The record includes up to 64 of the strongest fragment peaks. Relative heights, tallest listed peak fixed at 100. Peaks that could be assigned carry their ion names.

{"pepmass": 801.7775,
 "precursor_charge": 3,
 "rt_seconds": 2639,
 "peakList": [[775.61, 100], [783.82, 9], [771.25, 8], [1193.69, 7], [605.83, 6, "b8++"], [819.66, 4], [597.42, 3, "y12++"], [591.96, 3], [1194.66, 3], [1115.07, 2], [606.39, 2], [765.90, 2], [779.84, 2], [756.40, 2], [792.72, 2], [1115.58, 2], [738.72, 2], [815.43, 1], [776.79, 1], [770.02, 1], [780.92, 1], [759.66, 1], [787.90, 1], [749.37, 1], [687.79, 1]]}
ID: (tmtpro)-RRPAPAQEPPALPAAGSQER
Confidence: tentative, 60%
Observed mass: 2402.311 Da

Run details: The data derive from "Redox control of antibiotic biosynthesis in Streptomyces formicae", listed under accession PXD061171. The material is from Streptomyces formicae. The protease here was trypsin. These are CID spectra acquired on Orbitrap Eclipse. Fragments were measured at unit resolution, so match them within 0.5 m/z.